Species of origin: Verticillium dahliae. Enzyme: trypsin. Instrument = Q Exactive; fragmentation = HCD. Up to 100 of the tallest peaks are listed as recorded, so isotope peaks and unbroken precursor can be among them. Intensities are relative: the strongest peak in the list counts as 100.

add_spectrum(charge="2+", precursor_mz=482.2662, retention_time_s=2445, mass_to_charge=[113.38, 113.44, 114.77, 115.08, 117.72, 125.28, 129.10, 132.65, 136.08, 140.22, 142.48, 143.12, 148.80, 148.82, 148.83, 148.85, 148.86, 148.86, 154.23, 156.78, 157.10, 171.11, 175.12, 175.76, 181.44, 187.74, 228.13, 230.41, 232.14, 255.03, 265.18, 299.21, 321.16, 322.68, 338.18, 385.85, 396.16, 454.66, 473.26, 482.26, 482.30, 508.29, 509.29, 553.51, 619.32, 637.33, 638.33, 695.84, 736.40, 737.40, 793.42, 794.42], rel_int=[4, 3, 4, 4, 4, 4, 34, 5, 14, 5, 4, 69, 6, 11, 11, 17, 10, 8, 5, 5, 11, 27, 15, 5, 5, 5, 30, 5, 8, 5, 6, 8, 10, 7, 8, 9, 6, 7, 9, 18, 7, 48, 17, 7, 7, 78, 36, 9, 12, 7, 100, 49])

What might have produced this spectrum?
- GLGVEGIYR 0.99

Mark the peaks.
mz,ion
129.10,int. GV-CO
136.08,imm(Y)
143.12,a2
157.10,int. GV
171.11,b2
175.12,y1
228.13,b3
321.16,y2-NH3
338.18,y2
473.26,p-H2O++
508.29,y4
509.29,y4 isotope
619.32,y5-H2O
637.33,y5
638.33,y5 isotope
736.40,y6
737.40,y6 isotope
793.42,y7
794.42,y7 isotope

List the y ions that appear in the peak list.
y1, y2, y4, y5, y6 and y7.

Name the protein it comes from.
Beta-chimaerin (BJF96_g8733, A0A2J8CY98), residues 623 to 631.

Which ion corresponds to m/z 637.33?
For m/z 637.33, the assignment is y5: the last 5 residues (EGIYR), charge 1+.